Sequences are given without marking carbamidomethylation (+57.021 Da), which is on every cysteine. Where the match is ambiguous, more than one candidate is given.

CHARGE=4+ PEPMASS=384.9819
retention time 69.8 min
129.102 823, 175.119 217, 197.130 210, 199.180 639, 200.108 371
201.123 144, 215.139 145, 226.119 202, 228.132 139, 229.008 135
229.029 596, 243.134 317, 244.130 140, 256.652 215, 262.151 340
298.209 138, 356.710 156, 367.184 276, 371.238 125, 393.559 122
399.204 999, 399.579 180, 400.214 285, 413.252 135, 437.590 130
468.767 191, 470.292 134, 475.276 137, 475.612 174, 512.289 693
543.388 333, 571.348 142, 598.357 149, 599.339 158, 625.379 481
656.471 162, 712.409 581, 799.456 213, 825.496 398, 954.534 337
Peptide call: ILDKLELSLIHSR
Match probability: 99%
PTMs: none; Calculated mass: 1535.9035 Da; Error: -3.3 ppm; Explained intensity: 63%; Cleavages seen: 12 of 12; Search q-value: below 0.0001; Protein's organism: Homo sapiens; Observed mass: 1535.898 Da; Residues whose order the peaks leave open: none
Fragment ions: 175.12 = y1 | 199.18 = a2 | 200.11 = y3++ | 201.12 = int(LS) | 215.14 = int(LE-CO) | 243.13 = int(LE) | 244.13 = int(DK) | 256.65 = y4++ | 262.15 = y2 | 356.71 = b6++ | 399.20 = y3 | 413.25 = b7++ | 437.59 = y11+++ | 468.77 = y8-H2O++ | 470.29 = b4 | 475.28 = y12+++ | 475.61 = y12+++ iso1 | 512.29 = y4 | 598.36 = y10++ | 625.38 = y5 | 712.41 = y6 | 825.50 = b7 | 954.53 = y8

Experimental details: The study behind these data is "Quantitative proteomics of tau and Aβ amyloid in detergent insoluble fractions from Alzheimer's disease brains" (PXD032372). organism=Homo sapiens. Experimental condition: material: frontal cortex; clinical group: Alzheimer's disease. The digest was prepared with trypsin. Peptides were fragmented with HCD and the spectra were recorded on Orbitrap Eclipse.